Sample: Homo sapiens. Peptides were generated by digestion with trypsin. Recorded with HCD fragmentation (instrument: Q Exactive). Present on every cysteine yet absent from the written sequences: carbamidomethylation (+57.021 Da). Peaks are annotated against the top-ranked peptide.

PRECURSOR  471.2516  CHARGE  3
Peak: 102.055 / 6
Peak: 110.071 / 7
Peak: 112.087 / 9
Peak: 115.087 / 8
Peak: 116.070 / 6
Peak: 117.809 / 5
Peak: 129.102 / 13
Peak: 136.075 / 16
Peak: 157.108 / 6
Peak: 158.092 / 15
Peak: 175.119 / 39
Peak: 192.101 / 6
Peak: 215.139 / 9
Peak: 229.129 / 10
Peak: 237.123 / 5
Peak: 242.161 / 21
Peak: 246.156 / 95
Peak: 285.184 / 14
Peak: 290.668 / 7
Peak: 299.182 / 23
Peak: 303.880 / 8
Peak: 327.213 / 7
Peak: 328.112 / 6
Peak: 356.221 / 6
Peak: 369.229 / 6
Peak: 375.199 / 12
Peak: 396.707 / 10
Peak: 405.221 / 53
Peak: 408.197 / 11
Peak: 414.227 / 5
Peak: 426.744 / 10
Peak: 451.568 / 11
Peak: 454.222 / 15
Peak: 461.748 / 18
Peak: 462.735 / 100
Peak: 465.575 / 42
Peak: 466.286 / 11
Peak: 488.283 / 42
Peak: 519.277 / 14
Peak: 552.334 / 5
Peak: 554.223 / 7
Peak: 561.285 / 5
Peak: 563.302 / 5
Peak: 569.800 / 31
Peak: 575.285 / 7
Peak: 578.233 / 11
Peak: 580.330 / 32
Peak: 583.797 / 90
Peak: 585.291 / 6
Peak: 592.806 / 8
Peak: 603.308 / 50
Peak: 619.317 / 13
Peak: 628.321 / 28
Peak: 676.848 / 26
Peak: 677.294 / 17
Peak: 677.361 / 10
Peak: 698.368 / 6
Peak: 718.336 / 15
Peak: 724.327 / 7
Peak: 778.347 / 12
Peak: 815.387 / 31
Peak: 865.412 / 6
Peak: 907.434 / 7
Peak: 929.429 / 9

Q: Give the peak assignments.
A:
175.119	y1
246.156	y2
375.199	y3
488.283	y4
603.308	y5
718.336	y6
815.387	y7
408.197	y7^2
929.429	y8
592.806	y10^2
628.321	y11^2
327.213	b3
242.161	b4^2
299.182	b5^2
405.221	b7^2
462.735	b8^2
519.277	b9^2
583.797	b10^2
619.317	b11^2
157.108	y1-H2O
158.092	y1-NH3
229.129	y2-NH3
466.286	b4-NH3
580.330	b5-NH3
290.668	b5-NH3^2
396.707	b7-NH3^2
907.434	b8-NH3
454.222	b8-NH3^2
575.285	b10-NH3^2
465.575	prec-NH3^3
328.112	internal PDD
102.055	E immonium
112.087	R-NH3 immonium

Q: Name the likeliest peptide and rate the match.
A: {"RAVRNPDDLEAR": "99%"}

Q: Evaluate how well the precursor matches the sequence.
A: The m/z should be 471.2515 in theory, so the error is +0.1 ppm.

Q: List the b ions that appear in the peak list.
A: b3, b4, b5, b7, b8, b9, b10 and b11.

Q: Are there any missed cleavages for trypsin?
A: Number missed: 2, directly after R1 and R4.

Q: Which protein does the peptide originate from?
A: Hydroxyacid-oxoacid transhydrogenase, mitochondrial (ADHFE1, Q8IWW8), residues 296 to 307.